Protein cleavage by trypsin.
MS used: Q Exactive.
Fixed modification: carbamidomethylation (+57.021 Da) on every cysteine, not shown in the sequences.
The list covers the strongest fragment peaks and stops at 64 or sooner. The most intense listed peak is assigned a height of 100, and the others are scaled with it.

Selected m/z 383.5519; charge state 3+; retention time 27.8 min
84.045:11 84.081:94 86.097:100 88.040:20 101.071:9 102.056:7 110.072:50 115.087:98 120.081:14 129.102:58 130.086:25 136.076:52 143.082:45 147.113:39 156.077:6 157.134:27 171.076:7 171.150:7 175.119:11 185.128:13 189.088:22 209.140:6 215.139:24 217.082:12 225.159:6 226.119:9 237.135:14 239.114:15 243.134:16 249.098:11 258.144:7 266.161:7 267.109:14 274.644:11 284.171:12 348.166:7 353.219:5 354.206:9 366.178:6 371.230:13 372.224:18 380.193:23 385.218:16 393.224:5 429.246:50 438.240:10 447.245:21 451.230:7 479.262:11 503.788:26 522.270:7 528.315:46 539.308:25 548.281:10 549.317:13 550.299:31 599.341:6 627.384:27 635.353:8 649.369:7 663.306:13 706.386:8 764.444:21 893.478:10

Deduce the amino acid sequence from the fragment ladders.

Precursor neutral mass is 1147.634 Da (m/z 383.5519, charge state 3+).

y ladder, read from the C-terminal end, beginning with water plus a proton (19.018):
y1 147.113: +128.095 = K
y3 372.224: +225.111 = tentatively P + Q, order unknown
y4 429.246: +57.022 = G
y5 528.315: +99.069 = V
y6 627.384: +99.069 = V
y7 764.444: +137.060 = H
y8 893.478: +129.034 = E
Delta (MH+ - last y): 255.16 = tentatively R + V, order unknown

Reading from the N-terminal end, the b series starts at a proton (1.007):
b2 143.082: +142.075 = tentatively A + A
b 522.270: +379.188 = a gap, not read here

Between the cleavages of b 143.082 and y 893.478, by the precursor mass: 113.09 = L/I

What the steps support is <142.075>LEHVVG<225.111>K; they leave the rest open. Each L may be isoleucine.

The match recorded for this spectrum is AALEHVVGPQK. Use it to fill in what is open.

AA weighs 142.074, for the gap of 142.075.
PQ weighs 225.111, for the gap of 225.111.
Its calculated mass is 1147.635 Da, and the precursor gives 1147.634.

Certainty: 99%
Fragment ions: 84.045: E-H2O immonium | 84.081: K-NH3 immonium | 86.097: L/I immonium | 101.071: Q immonium | 102.056: E immonium | 110.072: H immonium | 115.087: a2+ | 129.102: y1-H2O+ | 130.086: y1-NH3+ | 143.082: b2+ | 147.113: y1+ | 157.134: internal-AL-CO | 185.128: internal-AL | 209.140: internal-HV-CO | 215.139: internal-LE-CO | 226.119: internal-PQ | 237.135: internal-HV | 239.114: internal-EH-CO | 243.134: internal-LE | 249.098: internal-EH-H2O | 258.144: y2-NH3+ | 267.109: internal-EH | 348.166: internal-EHV-H2O | 353.219: internal-VVGP | 366.178: internal-EHV | 372.224: y3+ | 380.193: internal-LEH | 393.224: internal-HVVG | 429.246: y4+ | 438.240: y8-H2O++ | 447.245: y8++ | 451.230: internal-ALEH | 479.262: internal-LEHV | 503.788: y9++ | 522.270: b5+ | 528.315: y5+ | 539.308: y10++ | 627.384: y6+ | 764.444: y7+ | 893.478: y8+
Probably mixed in: KLEIDYTHK (3+), giving 284.171: y2+ | 371.230: b3+ | 385.218: y3+ | 548.281: y4+ | 599.341: b5+ | 663.306: y5+